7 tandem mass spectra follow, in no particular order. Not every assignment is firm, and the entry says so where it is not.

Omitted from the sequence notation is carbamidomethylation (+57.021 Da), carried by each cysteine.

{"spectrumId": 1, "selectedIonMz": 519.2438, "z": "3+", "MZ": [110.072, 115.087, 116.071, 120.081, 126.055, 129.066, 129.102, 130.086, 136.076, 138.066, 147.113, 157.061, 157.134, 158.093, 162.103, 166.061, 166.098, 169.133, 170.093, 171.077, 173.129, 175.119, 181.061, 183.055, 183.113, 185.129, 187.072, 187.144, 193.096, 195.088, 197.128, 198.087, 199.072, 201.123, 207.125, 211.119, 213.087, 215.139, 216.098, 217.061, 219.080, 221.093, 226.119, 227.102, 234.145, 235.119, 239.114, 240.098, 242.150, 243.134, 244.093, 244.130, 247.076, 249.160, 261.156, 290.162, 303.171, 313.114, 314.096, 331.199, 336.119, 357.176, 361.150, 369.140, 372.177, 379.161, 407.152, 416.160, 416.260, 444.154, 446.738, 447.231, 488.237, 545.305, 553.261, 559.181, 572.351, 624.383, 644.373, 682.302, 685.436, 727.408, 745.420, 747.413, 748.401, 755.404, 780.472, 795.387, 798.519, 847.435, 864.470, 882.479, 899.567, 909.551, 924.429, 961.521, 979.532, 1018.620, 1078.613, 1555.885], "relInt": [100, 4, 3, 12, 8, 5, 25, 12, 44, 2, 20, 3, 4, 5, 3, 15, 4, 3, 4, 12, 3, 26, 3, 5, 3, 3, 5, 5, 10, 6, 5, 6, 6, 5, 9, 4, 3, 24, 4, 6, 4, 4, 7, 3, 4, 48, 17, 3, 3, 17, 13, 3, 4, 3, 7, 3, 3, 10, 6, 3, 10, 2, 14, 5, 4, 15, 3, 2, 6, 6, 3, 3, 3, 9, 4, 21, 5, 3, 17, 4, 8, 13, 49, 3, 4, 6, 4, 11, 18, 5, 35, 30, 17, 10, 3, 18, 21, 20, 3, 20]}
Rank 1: QSDMDPHTVEQLR
Conf.: almost certain
Lower-ranked matches: nothing close
Modifications: none | Bond coverage: 8 of 12 | Protein match: SFRICE_004523 (LOC118275834, A0A2H1W7H1) | Protein positions: 82-94 | Species: Spodoptera frugiperda
Peak annotations:
ion	m/z
H immonium	110.072
y1-NH3	158.093
y1	175.119
b2-H2O	198.087
b2-NH3	199.072
b2	216.098
b3-H2O	313.114
b3-NH3	314.096
internal VEQ	357.176
y3	416.260
b4-H2O	444.154
y4	545.305
b5-H2O	559.181
y5	644.373
b12-H2O++	682.302
y6-H2O	727.408
y6	745.420
y7-H2O	864.470
y7	882.479
y8-H2O	961.521
y8	979.532

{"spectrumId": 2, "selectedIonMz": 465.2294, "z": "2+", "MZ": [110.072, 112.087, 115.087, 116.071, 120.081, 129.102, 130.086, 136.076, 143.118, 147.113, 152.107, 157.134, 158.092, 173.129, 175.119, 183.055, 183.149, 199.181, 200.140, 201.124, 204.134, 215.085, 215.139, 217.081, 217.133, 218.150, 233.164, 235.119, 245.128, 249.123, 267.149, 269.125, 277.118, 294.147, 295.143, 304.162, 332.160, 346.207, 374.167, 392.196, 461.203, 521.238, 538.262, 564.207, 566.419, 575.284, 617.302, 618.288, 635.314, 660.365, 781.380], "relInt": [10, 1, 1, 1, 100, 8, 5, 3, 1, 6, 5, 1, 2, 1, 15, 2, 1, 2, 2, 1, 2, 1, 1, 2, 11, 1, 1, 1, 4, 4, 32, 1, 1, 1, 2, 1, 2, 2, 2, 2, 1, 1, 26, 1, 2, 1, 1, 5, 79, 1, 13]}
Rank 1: FFPFSER
Conf.: more likely than not
Lower-ranked matches: nothing close
Peak annotations:
ion	m/z
R-NH3 immonium	112.087
F immonium	120.081
y1-NH3	158.092
y1	175.119
internal SE	217.081
internal FP-CO	217.133
internal FP	245.128
a2	267.149
b2	295.143
y2	304.162
internal PFS	332.160
y3-NH3	374.167
b3	392.196
internal PFSE	461.203
y4-NH3	521.238
y4	538.262
y5-H2O	617.302
y5-NH3	618.288
y5	635.314

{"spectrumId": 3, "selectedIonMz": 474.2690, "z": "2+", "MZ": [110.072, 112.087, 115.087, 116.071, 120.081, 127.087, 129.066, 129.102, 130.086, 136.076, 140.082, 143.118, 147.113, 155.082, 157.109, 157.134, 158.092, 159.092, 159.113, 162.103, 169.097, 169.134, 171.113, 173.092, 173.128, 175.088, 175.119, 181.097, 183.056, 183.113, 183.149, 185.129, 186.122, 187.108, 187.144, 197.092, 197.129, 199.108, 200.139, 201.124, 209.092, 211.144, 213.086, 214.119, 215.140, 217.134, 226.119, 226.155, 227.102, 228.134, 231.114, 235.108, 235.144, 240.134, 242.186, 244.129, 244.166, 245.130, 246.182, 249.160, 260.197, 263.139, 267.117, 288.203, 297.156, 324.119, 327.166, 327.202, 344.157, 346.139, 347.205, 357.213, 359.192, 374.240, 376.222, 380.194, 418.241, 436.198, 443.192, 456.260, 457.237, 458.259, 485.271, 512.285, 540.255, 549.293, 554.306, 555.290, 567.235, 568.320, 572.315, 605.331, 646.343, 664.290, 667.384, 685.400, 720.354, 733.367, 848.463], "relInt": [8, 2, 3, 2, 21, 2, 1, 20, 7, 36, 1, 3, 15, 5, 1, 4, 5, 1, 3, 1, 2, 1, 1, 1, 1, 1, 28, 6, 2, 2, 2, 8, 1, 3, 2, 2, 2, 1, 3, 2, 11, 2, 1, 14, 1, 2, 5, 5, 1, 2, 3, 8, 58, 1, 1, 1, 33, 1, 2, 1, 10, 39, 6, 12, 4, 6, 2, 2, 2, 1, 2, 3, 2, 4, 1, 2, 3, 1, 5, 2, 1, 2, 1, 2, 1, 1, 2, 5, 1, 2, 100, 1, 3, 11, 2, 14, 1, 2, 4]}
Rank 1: VYLPGAATR
Conf.: almost certain
Lower-ranked matches: nothing close
Modifications: none | Bond coverage: 6 of 8
Peak annotations:
ion	m/z
R-NH3 immonium	112.087
internal PG-CO	127.087
internal GA	129.066
Y immonium	136.076
internal PG	155.082
y1-H2O	157.109
y1-NH3	158.092
internal AT	173.092
y1	175.119
internal LP-CO	183.149
internal LP	211.144
internal PGA	226.119
a2	235.144
internal AAT	244.129
b2-H2O	245.130
b2	263.139
internal PGAA	297.156
y3	347.205
b3	376.222
y4	418.241
b5-H2O	512.285
y6-H2O	554.306
y6-NH3	555.290
y6	572.315
y7-H2O	667.384
y7	685.400
y8	848.463

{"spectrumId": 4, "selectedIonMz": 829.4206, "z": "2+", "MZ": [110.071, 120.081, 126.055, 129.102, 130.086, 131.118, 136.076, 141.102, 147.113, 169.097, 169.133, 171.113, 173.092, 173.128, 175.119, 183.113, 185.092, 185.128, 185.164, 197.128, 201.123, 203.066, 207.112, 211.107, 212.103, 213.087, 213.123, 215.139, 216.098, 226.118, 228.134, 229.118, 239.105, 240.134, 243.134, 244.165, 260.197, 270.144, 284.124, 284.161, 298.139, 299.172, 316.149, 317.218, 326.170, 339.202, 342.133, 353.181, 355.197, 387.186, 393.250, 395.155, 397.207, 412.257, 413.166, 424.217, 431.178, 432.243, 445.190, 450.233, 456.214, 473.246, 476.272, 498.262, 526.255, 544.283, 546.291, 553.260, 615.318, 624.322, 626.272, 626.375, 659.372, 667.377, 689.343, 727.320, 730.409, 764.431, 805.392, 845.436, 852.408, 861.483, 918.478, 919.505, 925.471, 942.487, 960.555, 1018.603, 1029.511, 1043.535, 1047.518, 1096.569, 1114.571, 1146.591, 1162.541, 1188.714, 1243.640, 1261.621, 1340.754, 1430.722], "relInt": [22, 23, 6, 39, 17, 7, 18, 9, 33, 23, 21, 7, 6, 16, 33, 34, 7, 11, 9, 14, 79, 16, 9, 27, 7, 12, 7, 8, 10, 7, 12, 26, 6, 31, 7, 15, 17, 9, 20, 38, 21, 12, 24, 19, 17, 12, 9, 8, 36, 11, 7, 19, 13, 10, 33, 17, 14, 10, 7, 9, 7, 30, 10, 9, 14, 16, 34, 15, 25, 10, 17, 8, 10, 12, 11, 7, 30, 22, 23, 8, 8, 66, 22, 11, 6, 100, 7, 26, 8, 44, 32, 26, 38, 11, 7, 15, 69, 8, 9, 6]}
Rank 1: EVSDLATPDAINDGIK
Conf.: almost certain
Lower-ranked matches: nothing close
Modifications: none | Bond coverage: 14 of 15
Peak annotations:
ion	m/z
y1-H2O	129.102
y1-NH3	130.086
y1	147.113
a2	201.123
b2-H2O	211.107
b2	229.118
y2	260.197
internal ATP	270.144
internal PDA	284.124
b3-H2O	298.139
internal AIN	299.172
b3	316.149
y3	317.218
internal SDLA	387.186
internal PDAI	397.207
b4-H2O	413.166
b4	431.178
y4	432.243
b5-H2O	526.255
y5	546.291
y6	659.372
y7	730.409
y8	845.436
y9	942.487
y10	1043.535
y11-H2O	1096.569
y11	1114.571

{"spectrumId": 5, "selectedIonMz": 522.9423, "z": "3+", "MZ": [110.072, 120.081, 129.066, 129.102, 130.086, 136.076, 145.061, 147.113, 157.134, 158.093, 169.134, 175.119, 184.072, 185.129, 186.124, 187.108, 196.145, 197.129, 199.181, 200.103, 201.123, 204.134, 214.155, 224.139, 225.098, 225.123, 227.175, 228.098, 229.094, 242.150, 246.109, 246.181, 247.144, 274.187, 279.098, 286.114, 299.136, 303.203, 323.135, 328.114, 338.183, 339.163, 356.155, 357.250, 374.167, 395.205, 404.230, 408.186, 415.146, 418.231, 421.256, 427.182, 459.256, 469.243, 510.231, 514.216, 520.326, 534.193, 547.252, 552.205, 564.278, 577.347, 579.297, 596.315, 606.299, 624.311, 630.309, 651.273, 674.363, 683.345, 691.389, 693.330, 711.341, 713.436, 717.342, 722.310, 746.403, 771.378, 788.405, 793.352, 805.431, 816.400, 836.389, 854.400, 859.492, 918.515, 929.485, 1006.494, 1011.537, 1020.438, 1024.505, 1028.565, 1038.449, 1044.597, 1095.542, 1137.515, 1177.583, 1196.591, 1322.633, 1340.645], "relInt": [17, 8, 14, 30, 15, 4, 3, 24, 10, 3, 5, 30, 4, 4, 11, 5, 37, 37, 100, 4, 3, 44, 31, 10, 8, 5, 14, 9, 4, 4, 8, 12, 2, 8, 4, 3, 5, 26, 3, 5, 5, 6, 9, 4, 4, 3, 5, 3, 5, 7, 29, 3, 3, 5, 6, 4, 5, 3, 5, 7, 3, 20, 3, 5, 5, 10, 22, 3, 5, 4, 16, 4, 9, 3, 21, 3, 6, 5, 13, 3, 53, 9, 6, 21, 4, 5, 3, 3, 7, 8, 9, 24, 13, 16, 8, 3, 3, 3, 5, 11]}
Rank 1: LISGTAGLHSPDDVGK
Conf.: almost certain
Lower-ranked matches: nothing close
Modifications: none | Bond coverage: 11 of 15
Peak annotations:
ion	m/z
H immonium	110.072
y1-H2O	129.102
y1-NH3	130.086
y1	147.113
y2-H2O	186.124
y2-NH3	187.108
a2	199.181
y2	204.134
b2	227.175
internal SGT-H2O	228.098
internal AGL	242.150
internal SGT	246.109
y3	303.203
internal PDD	328.114
internal LHS	338.183
internal GLHS	395.205
internal SPDD	415.146
y4	418.231
internal PDDV	427.182
y6	630.309
y7	717.342
y8-H2O	836.389
y8	854.400
y10-H2O	1006.494
y10	1024.505
y11	1095.542
y12	1196.591
y14-H2O	1322.633
y14	1340.645

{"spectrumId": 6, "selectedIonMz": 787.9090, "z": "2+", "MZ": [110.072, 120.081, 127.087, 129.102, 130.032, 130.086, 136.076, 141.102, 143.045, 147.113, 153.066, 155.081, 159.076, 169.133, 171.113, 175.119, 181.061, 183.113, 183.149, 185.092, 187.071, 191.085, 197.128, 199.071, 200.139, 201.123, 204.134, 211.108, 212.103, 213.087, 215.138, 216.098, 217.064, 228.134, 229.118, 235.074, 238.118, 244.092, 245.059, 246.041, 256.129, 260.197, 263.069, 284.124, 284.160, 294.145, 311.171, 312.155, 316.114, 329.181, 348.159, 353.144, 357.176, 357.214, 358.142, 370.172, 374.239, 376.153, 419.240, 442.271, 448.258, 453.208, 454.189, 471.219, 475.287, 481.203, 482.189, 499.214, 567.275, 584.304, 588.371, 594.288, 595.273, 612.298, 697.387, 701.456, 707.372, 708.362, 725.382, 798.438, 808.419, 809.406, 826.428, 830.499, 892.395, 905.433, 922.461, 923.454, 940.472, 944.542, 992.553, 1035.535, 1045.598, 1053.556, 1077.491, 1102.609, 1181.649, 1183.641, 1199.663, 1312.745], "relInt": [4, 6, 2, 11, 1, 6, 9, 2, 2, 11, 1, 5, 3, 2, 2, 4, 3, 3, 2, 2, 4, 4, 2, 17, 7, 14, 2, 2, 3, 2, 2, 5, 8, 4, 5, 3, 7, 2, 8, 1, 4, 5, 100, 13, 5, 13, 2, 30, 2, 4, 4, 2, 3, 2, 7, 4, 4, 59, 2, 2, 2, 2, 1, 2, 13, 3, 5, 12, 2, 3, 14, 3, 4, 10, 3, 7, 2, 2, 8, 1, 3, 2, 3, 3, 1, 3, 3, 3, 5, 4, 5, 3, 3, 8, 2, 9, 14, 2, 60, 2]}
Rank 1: M[Oxidation]DLPGTNEILTNIK
Conf.: almost certain
Lower-ranked matches: nothing close
Modifications: oxidation on M1 | Bond coverage: 12 of 13
Peak annotations:
ion	m/z
internal PG-CO	127.087
y1-H2O	129.102
y1-NH3	130.086
y1	147.113
internal PG	155.081
internal GT	159.076
internal LT-H2O	197.128
b2-CH4SO	199.071
internal NI-CO	200.139
internal DL-CO	201.123
internal LT	215.138
internal TN	216.098
internal NI	228.134
internal DL	229.118
a2	235.074
internal PGT-H2O	238.118
internal NE	244.092
b2-H2O	245.059
internal PGT	256.129
y2	260.197
b2	263.069
internal LTN-H2O	311.171
b3-CH4SO	312.155
internal LTN	329.181
a3	348.159
internal NEI	357.176
y3-NH3	357.214
b3-H2O	358.142
internal PGTN	370.172
y3	374.239
b3	376.153
y4	475.287
internal PGTNE	499.214
b6-CH4SO	567.275
y5	588.371
internal PGTNEI	612.298
y6	701.456
y7	830.499
y8	944.542
y9	1045.598
y10	1102.609
y11-H2O	1181.649
y11	1199.663
y12	1312.745

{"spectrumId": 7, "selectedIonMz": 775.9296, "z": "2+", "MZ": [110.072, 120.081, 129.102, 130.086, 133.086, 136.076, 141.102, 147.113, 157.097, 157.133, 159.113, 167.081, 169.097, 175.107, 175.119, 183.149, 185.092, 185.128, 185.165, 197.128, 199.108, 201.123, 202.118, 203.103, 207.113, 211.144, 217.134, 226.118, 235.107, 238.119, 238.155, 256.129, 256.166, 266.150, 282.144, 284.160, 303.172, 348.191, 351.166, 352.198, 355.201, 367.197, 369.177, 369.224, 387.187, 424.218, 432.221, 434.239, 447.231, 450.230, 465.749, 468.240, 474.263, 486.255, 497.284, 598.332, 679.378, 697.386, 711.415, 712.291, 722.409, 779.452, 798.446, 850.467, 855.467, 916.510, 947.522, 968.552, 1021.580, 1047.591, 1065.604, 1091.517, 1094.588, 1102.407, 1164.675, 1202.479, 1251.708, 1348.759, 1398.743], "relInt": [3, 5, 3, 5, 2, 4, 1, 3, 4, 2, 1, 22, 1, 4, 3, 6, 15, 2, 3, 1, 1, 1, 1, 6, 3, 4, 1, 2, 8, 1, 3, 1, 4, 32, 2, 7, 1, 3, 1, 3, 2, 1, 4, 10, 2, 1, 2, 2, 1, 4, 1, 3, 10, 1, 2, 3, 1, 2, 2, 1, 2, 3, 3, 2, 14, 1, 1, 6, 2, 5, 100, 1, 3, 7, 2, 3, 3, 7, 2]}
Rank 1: TTPSVPLGSLTQPPR
Conf.: almost certain
Lower-ranked matches: nothing close
Modifications: none | Bond coverage: 12 of 14
Peak annotations:
ion	m/z
a2	175.107
y1	175.119
internal PL-CO	183.149
b2-H2O	185.092
internal VP	197.128
internal TP	199.108
internal SL	201.123
b2	203.103
internal PL	211.144
internal QP	226.118
internal PSV-H2O	266.150
b3-H2O	282.144
internal PSV	284.160
y3-NH3	352.198
b4-H2O	369.177
y3	369.224
b4	387.187
internal TQPP	424.218
b5-H2O	468.240
b5	486.255
y4	497.284
y5	598.332
y6	711.415
y7	798.446
y8	855.467
y9	968.552
y10-H2O	1047.591
y10	1065.604
y11	1164.675
y12	1251.708
y13	1348.759

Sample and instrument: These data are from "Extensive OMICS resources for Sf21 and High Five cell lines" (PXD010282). Species in the dataset: Spodoptera frugiperda and Trichoplusia ni. Protease: trypsin. Fragments with a clear isotope pattern were recalculated as singly charged ions.